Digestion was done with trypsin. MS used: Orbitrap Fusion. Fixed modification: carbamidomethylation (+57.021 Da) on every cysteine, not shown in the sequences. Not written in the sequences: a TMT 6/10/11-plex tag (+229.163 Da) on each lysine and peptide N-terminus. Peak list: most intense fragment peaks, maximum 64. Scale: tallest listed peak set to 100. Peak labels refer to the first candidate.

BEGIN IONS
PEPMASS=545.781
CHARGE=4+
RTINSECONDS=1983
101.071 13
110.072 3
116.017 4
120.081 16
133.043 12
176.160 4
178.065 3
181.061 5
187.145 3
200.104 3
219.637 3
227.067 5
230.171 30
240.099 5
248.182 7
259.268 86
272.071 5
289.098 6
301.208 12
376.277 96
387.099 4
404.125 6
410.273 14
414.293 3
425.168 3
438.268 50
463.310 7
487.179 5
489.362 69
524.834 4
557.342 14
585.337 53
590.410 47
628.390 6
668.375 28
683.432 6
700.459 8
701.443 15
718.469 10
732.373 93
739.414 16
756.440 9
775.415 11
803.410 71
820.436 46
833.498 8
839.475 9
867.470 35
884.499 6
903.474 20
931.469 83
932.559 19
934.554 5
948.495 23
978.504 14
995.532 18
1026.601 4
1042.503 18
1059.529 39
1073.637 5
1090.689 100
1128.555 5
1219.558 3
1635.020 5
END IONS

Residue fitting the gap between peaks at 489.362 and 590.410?
The peaks are 101.048 apart, matching threonine (T) with residue mass 101.048.

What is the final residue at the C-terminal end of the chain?
It is lysine (K).

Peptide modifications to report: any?
Yes. Modification list: oxidation on M4.

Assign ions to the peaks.
y1 376.277 | y2 489.362 | y3 590.410 | y4 718.469 | y5 833.498 | b1 301.208 | b2 438.268 | b2^2+ 219.637 | b3 585.337 | b4 732.373 | b5 803.410 | b6 931.469 | b7 1059.529 | b8 1219.558 | y4-H2O 700.459 | y4-NH3 701.443 | b4-CH4SO 668.375 | b5-CH4SO 739.414 | b6-CH4SO 867.470 | b7-CH4SO 995.532 | b7-NH3 1042.503 | a2 410.273 | a3 557.342 | a5 775.415 | a6 903.474 | internal AQ 200.104 | internal QC 289.098 | internal CQD 404.125 | imm Q 101.071 | imm H 110.072 | imm F 120.081 | imm C(cam) 133.043 | cleaved tag 230.171

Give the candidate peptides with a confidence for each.
AHFM[+15.9949]AQQCQDQTLK (99%)

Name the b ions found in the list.
b1, b2, b3, b4, b5, b6, b7 and b8.

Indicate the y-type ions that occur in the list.
y1, y2, y3, y4 and y5.